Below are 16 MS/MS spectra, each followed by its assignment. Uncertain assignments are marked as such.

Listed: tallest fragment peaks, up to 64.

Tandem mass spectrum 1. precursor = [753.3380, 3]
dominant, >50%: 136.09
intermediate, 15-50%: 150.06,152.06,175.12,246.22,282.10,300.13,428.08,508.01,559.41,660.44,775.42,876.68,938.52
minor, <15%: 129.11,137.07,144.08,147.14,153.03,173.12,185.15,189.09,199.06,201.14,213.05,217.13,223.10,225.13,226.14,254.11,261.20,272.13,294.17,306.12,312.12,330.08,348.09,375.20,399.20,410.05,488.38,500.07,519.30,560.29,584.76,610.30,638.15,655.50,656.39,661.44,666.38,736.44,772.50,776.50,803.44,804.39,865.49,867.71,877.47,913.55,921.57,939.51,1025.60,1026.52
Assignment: DTTVISHS[+79.9663]PNTSYDTALEAR
Assignment confidence: medium
Competing matches: DTTVISHSPNT[+79.9663]SYDTALEAR (very low)
The site of the modification is ambiguous.
Source protein: Angiomotin (Amot, Q8VHG2)
Protein's organism: Mus musculus
Neutral mass: 2256.992 Da
Interpreted peaks, taking the likeliest candidate: 136.09 is imm(Y) | 175.12 is y1 | 189.09 is a2 | 217.13 is b2 | 246.22 is y2 | 375.20 is y3 | 488.38 is y4 | 559.41 is y5 | 560.29 is y5 13C | 660.44 is y6 | 661.44 is y6 13C | 736.44 is b7-H2O | 772.50 is y14-H3PO4++ | 775.42 is y7 | 776.50 is y7 13C | 938.52 is y8 | 939.51 is y8 13C | 1025.60 is y9 | 1026.52 is y9 13C

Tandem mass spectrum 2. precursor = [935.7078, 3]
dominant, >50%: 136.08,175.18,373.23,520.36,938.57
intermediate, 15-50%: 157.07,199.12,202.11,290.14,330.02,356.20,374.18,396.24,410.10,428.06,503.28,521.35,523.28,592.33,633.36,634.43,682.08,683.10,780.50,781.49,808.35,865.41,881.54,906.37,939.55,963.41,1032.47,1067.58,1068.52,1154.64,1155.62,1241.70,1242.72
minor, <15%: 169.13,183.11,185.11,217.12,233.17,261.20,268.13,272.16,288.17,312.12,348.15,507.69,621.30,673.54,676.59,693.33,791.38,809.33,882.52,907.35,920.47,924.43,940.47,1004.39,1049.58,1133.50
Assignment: [-17.0265]-QGS[+79.9663]RES[+79.9663]TDGSTNSNSSEGTFIFPTR
Assignment confidence: fairly high
Competing matches: [-17.0265]-QGS[+79.9663]REST[+79.9663]DGSTNSNSSEGTFIFPTR (very low)
The site of the modification is ambiguous.
Modified residues: cyclisation to pyroglutamate on the N-terminus, phosphorylation on S3 and phosphorylation on S6
Precursor mass error: +1.8 ppm
Cleavages seen: 13 of 24
Source protein: Regulating synaptic membrane exocytosis protein 3 (Rims3, Q80U57)
Protein's organism: Mus musculus
Neutral mass: 2804.102 Da
Residues the ladder does not order: Q1-G2, S3-E5, S6-N12, S13-N14, P23-T24
Interpreted peaks, taking the likeliest candidate: 169.13 is b2 | 175.18 is y1 | 356.20 is y3-NH3 | 373.23 is y3 | 374.18 is y3 13C | 396.24 is b7-H3PO4++ | 520.36 is y4 | 521.35 is y4 13C | 523.28 is b5-H3PO4 | 621.30 is b5 | 633.36 is y5 | 682.08 is b12++ | 780.50 is y6 | 781.49 is y6 13C | 881.54 is y7 | 882.52 is y7 13C | 906.37 is b8-H3PO4 | 907.35 is b8-H3PO4 13C | 938.57 is y8 | 939.55 is y8 13C | 1004.39 is b8 or b19-H2O++ | 1049.58 is y9-H2O | 1067.58 is y9 | 1154.64 is y10 | 1155.62 is y10 13C | 1241.70 is y11 | 1242.72 is y11 13C

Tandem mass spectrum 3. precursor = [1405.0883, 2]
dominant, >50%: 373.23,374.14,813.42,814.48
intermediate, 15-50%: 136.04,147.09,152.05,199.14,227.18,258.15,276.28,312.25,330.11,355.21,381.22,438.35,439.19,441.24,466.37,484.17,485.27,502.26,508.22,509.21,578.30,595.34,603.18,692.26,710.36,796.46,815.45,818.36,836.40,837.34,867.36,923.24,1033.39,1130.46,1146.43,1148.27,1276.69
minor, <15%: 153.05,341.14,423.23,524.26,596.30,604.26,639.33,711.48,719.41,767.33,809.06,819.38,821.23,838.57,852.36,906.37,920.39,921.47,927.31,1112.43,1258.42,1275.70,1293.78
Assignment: none found
Neutral mass: 2808.162 Da

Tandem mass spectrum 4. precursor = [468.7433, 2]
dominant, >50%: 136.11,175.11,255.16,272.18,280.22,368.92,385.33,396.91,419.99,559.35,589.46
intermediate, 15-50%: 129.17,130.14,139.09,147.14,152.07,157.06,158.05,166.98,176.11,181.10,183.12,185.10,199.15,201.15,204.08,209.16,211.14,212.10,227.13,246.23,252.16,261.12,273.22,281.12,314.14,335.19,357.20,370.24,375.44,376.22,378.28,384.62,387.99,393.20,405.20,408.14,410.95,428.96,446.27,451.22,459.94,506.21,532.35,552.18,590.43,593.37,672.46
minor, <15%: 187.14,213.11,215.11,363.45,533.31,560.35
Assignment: S[+79.9663]PILAEVK
Assignment confidence: high
Modified residues: phosphorylation on S1
Precursor mass error: -0.9 ppm
Cleavages seen: 6 of 7
Source protein: Voltage-gated delayed rectifier potassium channel KCNH1 (Kcnh1, Q60603)
Protein's organism: Mus musculus
Neutral mass: 935.472 Da
Residues the ladder does not order: A5-E6
Interpreted peaks: 129.17 is y1-H2O | 147.14 is y1 | 246.23 is y2 | 280.22 is b3-H3PO4 | 357.20 is y3-H2O | 378.28 is b3 | 385.33 is y7++ | 393.20 is b4-H3PO4 | 419.99 is p-H3PO4++ | 446.27 is y4 | 459.94 is p-H2O++ | 559.35 is y5 | 560.35 is y5 13C | 593.37 is b6-H3PO4 | 672.46 is y6

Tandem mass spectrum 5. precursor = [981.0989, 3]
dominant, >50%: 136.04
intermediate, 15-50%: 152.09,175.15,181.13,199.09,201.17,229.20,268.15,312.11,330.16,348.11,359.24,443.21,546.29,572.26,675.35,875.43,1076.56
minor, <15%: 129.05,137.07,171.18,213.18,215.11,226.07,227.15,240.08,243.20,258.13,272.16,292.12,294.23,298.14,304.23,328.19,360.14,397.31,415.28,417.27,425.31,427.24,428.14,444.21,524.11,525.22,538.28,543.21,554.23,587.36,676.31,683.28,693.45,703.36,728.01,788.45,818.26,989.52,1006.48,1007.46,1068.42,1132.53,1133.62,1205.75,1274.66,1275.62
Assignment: ATLEQPETDEVEQVS[+79.9663]ESNSIEELER
Assignment confidence: fairly high
Competing matches: ATLEQPET[+79.9663]DEVEQVSESNSIEELER (very low)
The site of the modification is ambiguous.
Modified residues: phosphorylation on S15
Precursor mass error: -0.4 ppm
Cleavages seen: 11 of 24
Source protein: STE20-like serine/threonine-protein kinase (Slk, O54988)
Protein's organism: Mus musculus
Neutral mass: 2940.275 Da
Residues the ladder does not order: A1-E4, P6-E16
Interpreted peaks, taking the likeliest candidate: 175.15 is y1 | 268.15 is b3-H2O | 304.23 is y2 | 415.28 is b4 | 417.27 is y3 | 543.21 is b5 | 546.29 is y4 | 675.35 is y5 | 788.45 is y6 | 875.43 is y7 | 989.52 is y8 | 1068.42 is b19-H2O++ | 1076.56 is y9 | 1274.66 is y11-H3PO4 | 1275.62 is y11-H3PO4 13C

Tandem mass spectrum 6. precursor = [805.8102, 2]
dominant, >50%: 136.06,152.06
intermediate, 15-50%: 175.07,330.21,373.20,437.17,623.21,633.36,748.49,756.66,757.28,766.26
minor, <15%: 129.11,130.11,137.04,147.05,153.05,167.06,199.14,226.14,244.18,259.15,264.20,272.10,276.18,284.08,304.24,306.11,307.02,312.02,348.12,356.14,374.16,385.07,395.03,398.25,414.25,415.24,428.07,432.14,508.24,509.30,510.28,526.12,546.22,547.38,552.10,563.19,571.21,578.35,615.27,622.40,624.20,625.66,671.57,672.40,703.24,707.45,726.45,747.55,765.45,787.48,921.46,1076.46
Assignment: RFS[+79.9663]SGGEEEDFDR
Assignment confidence: medium
Competing matches: RFSS[+79.9663]GGEEEDFDR (very low)
The site of the modification is ambiguous.
Source protein: Actin-binding LIM protein 3 (Ablim3, Q69ZX8)
Protein's organism: Mus musculus
Neutral mass: 1609.606 Da
Interpreted peaks, taking the likeliest candidate: 129.11 is a1 | 175.07 is y1 | 272.10 is y2-H2O | 276.18 is a2 | 304.24 is b2 | 373.20 is b3-H3PO4 | 437.17 is y3 | 552.10 is y4 | 615.27 is b5 | 703.24 is b7-H3PO4 | 757.28 is p-H3PO4++ | 921.46 is y7-H2O | 1076.46 is b10-H3PO4

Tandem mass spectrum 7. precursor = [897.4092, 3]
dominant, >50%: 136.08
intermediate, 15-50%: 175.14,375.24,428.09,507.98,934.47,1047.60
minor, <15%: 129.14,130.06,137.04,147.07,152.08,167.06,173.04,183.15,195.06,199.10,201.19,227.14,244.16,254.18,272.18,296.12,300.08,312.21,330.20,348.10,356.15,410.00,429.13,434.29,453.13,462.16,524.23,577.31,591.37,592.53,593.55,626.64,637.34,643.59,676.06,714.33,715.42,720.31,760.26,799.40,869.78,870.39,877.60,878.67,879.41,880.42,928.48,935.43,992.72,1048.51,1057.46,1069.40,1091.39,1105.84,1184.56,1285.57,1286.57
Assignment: EALS[+79.9663]PEEVQSVQEHLGYHSDSLR
Assignment confidence: fairly high
Modified residues: phosphorylation on S4
Precursor mass error: +1.4 ppm
Cleavages seen: 11 of 22
Source protein: Anamorsin (Ciapin1, Q8WTY4)
Protein's organism: Mus musculus
Neutral mass: 2689.206 Da
Residues the ladder does not order: E1-A2, L3-S4, P5-E6, E7-V8, Q9-E13, G16-Y17, S19-D20, S21-L22
Interpreted peaks: 136.08 is imm(Y) | 173.04 is a2 | 175.14 is y1 | 183.15 is b2-H2O | 201.19 is b2 | 296.12 is b3-H2O | 375.24 is y3 | 524.23 is y9++ | 577.31 is y5 | 714.33 is y6 | 878.67 is y15++ | 934.47 is y8 | 992.72 is y17++ | 1047.60 is y9 | 1048.51 is y9 13C | 1105.84 is y19++ | 1184.56 is y10

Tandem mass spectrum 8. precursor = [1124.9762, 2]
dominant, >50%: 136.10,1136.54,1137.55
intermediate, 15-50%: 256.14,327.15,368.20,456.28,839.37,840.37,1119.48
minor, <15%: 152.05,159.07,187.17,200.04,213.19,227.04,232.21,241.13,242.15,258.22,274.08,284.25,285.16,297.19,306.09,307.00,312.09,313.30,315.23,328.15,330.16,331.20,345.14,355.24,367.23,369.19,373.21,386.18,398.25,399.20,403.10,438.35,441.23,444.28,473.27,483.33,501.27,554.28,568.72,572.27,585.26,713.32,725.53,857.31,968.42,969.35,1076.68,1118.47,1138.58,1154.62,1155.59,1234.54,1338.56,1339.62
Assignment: ADSVAGAIQS[+79.9663]DPAEGSQESHGR
Assignment confidence: medium
Competing matches: ADSVAGAIQSDPAEGS[+79.9663]QESHGR (very low)
The site of the modification is ambiguous.
Source protein: Receptor-type tyrosine-protein phosphatase N2 (Ptprn2, P80560)
Protein's organism: Mus musculus
Neutral mass: 2247.938 Da
Interpreted peaks, taking the likeliest candidate: 159.07 is a2 | 187.17 is b2 | 232.21 is y2 | 256.14 is b3-H2O | 274.08 is b3 | 345.14 is a4 | 355.24 is b4-H2O | 369.19 is y3 | 373.21 is b4 | 438.35 is y4-H2O | 444.28 is b5 | 456.28 is y4 | 473.27 is a6 | 483.33 is b6-H2O | 501.27 is b6 | 554.28 is b7-H2O | 572.27 is b7 | 585.26 is y5 | 713.32 is y6 | 839.37 is y15++ | 857.31 is y8 | 968.42 is y9-H2O | 969.35 is y9-H2O 13C | 1136.54 is y11-H2O | 1137.55 is y11-H2O 13C | 1154.62 is y11 | 1155.59 is y11 13C | 1338.56 is y13-H3PO4 | 1339.62 is y13-H3PO4 13C

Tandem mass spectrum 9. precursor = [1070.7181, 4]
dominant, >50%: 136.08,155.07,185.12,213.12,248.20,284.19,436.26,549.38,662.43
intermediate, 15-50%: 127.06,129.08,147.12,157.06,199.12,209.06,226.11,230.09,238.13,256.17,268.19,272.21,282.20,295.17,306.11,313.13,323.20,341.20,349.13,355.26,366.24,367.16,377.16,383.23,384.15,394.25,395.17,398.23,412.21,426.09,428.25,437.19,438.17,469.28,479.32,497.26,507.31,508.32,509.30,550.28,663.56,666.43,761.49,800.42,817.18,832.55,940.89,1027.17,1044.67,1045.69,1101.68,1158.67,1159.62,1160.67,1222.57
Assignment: no reliable match
Neutral mass: 4278.843 Da

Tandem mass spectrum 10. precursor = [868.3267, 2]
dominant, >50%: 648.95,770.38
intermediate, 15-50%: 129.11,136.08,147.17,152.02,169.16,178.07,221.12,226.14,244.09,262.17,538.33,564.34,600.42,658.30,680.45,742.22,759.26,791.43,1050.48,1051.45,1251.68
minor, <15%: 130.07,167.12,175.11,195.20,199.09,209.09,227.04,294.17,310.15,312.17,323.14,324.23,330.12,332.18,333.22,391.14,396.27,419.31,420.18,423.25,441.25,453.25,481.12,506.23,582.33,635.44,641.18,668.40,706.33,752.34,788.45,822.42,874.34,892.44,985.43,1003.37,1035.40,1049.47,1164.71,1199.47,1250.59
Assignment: none found
Neutral mass: 1734.639 Da

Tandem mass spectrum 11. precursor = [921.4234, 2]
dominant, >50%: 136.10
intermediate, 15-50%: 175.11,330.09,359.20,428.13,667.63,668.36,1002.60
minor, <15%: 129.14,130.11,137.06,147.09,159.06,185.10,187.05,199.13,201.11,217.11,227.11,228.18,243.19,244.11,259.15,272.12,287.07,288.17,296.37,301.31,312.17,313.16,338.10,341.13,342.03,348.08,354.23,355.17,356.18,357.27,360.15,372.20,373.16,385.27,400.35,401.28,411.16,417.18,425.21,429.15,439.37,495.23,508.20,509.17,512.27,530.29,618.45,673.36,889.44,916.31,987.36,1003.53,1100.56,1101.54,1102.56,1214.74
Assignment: TGLEELVLSEMNS[+79.9663]PSR
Assignment confidence: medium
Competing matches: TGLEELVLSEMNSPS[+79.9663]R (very low)
The site of the modification is ambiguous.
Source protein: GRIP1-associated protein 1 (Gripap1, Q8VD04)
Protein's organism: Mus musculus
Neutral mass: 1840.832 Da
Interpreted peaks, taking the likeliest candidate: 159.06 is b2 | 175.11 is y1 | 272.12 is b3 | 341.13 is y3-H2O | 359.20 is y3 | 360.15 is y3 13C | 401.28 is b4 | 428.13 is y4-H3PO4 | 429.15 is y4-H3PO4 13C | 508.20 is y4-H2O | 512.27 is b5-H2O | 530.29 is b5 | 673.36 is y6-H3PO4 | 889.44 is y8-H3PO4 | 987.36 is y8 | 1002.60 is y9-H3PO4 | 1003.53 is y9-H3PO4 13C | 1100.56 is y9 | 1101.54 is y10-H3PO4 | 1102.56 is y10-H3PO4 13C | 1214.74 is y11-H3PO4

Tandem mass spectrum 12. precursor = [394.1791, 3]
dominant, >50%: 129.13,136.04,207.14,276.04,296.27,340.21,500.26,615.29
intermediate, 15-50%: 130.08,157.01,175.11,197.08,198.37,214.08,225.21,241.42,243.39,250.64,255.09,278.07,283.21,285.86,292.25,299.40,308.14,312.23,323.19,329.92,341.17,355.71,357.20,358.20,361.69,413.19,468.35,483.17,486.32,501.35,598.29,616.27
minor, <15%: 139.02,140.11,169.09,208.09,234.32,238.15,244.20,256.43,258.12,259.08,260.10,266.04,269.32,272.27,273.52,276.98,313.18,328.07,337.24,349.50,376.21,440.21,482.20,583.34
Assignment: RGS[+79.9663]GKDSHTR
Assignment confidence: high
Modified residues: phosphorylation on S3
Precursor mass error: +0.7 ppm
Cleavages seen: 6 of 9
Source protein: Myelin basic protein (Mbp, P04370)
Protein's organism: Mus musculus
Neutral mass: 1179.515 Da
Residues the ladder does not order: R1-G2, S3-K5
Interpreted peaks: 129.13 is a1 | 175.11 is y1 | 197.08 is b2-NH3 | 207.14 is y3++ | 214.08 is b2 | 250.64 is y4++ | 258.12 is y2-H2O | 276.04 is y2 | 292.25 is b6-H3PO4++ | 308.14 is y5++ | 340.21 is b4-H3PO4 | 361.69 is p-H3PO4+++ | 413.19 is y3 | 482.20 is y4-H2O | 500.26 is y4 | 501.35 is y4 13C | 615.29 is y5 | 616.27 is y5 13C

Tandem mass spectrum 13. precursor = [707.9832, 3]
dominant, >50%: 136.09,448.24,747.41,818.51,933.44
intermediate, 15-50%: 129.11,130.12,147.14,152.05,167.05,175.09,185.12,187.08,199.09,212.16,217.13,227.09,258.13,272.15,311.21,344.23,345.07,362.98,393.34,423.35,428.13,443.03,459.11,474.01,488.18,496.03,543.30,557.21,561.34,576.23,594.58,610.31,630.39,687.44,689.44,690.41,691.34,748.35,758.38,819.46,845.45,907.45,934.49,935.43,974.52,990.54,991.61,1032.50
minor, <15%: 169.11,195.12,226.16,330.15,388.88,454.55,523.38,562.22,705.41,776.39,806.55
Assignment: SSPPPLS[+79.9663]GASEVDAGELGSER
Assignment confidence: low
Competing matches: SS[+79.9663]PPPLSGASEVDAGELGSER (very low); SSPPPLSGAS[+79.9663]EVDAGELGSER (very low); S[+79.9663]SPPPLSGASEVDAGELGSER (very low)
The site of the modification is ambiguous.
Source protein: Protein C-mannosyl-transferase DPY19L1 (Dpy19l1, A6X919)
Protein's organism: Mus musculus
Neutral mass: 2120.928 Da
Interpreted peaks, taking the likeliest candidate: 147.14 is a2 | 175.09 is y1 or b2 | 272.15 is b3 | 448.24 is y4 | 543.30 is y5-H2O | 561.34 is y5 | 562.22 is y5 13C | 690.41 is y6 | 691.34 is y6 13C | 705.41 is b8-H3PO4 | 747.41 is y7 | 748.35 is y7 13C | 776.39 is b9-H3PO4 | 818.51 is y8 | 819.46 is y8 13C | 933.44 is y9 | 934.49 is y9 13C | 974.52 is y19++ or b20++ | 1032.50 is y10

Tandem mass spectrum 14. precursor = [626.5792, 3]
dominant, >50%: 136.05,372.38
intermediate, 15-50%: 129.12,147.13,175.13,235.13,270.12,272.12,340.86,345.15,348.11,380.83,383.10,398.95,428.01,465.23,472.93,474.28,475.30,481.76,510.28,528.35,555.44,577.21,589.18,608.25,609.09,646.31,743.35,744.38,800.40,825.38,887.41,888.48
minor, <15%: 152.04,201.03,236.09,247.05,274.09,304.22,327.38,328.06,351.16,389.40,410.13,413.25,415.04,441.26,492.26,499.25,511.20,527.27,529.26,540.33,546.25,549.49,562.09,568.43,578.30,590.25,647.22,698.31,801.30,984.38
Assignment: HPS[+79.9663]HSTS[+79.9663]PSGPGDEVAR
Assignment confidence: low
Competing matches: HPSHST[+79.9663]S[+79.9663]PSGPGDEVAR (very low); HPSHS[+79.9663]TS[+79.9663]PSGPGDEVAR (very low)
The site of the modification is ambiguous.
Source protein: Arfaptin-2 (Arfip2, Q8K221)
Protein's organism: Mus musculus
Neutral mass: 1876.716 Da
Interpreted peaks, taking the likeliest candidate: 175.13 is y1 | 235.13 is b2 | 270.12 is b4++ | 304.22 is b3-H3PO4 | 345.15 is y3 | 372.38 is y7++ | 441.26 is b4-H3PO4 | 474.28 is y4 | 475.30 is y4 13C | 527.27 is y11-H3PO4++ | 568.43 is b10++ | 589.18 is y5 | 646.31 is y6 | 647.22 is y6 13C | 743.35 is y7 | 744.38 is y7 13C | 800.40 is y8 | 801.30 is y8 13C | 887.41 is y9 | 888.48 is y9 13C | 984.38 is y10

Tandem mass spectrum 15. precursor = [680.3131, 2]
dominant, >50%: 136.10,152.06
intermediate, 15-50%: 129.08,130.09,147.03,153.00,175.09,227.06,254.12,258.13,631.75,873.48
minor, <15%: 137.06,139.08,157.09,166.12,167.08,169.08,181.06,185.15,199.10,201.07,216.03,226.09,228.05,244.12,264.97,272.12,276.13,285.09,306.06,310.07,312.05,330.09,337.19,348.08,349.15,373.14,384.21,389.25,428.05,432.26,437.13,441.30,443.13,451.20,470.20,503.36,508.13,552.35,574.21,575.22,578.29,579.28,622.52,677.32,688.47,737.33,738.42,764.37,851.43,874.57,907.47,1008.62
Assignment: S[+79.9663]PSTGLYANLEK
Assignment confidence: fairly high
Modified residues: phosphorylation on S1
Precursor mass error: -0.2 ppm
Cleavages seen: 9 of 11
Source protein: NAD-dependent protein deacetylase sirtuin-2 (Sirt2, Q8VDQ8)
Protein's organism: Mus musculus
Neutral mass: 1358.612 Da
Residues the ladder does not order: S1-P2, G5-L6
Interpreted peaks: 129.08 is y1-H2O | 136.10 is imm(Y) | 147.03 is y1 | 167.08 is b2-H3PO4 | 254.12 is b3-H3PO4 | 258.13 is y2-H2O | 264.97 is b2 | 276.13 is y2 | 389.25 is y3 | 503.36 is y4 | 574.21 is y5 | 737.33 is y6 | 873.48 is b9-H3PO4 | 874.57 is b9-H3PO4 13C | 907.47 is y8 | 1008.62 is y9

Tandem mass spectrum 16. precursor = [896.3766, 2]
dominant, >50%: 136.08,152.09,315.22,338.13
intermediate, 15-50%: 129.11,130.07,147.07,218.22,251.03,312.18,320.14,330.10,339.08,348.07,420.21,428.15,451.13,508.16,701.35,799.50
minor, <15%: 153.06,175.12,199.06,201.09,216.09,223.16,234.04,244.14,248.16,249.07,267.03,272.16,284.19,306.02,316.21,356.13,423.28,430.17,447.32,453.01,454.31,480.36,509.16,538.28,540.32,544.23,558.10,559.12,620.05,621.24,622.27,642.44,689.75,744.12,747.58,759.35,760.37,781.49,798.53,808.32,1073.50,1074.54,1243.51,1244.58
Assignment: AEHLGLS[+79.9663]GADSDEDPAK
Assignment confidence: medium
Competing matches: AEHLGLSGADS[+79.9663]DEDPAK (very low)
The site of the modification is ambiguous.
Source protein: Protein cordon-bleu (Cobl, Q5NBX1)
Protein's organism: Mus musculus
Neutral mass: 1790.739 Da
Interpreted peaks, taking the likeliest candidate: 129.11 is y1-H2O | 147.07 is y1 | 201.09 is b2 | 218.22 is y2 | 315.22 is y3 | 320.14 is b3-H2O | 338.13 is b3 | 423.28 is a4 or b8++ | 430.17 is y4 | 451.13 is b4 | 480.36 is a5 | 508.16 is b5 | 559.12 is y5 | 621.24 is b6 | 1073.50 is y11-H3PO4 | 1074.54 is y11-H3PO4 13C | 1243.51 is y13-H3PO4

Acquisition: Sample from Mus musculus. MS instrument: Orbitrap Fusion Lumos. Expect fragment mass errors of up to 0.5 m/z.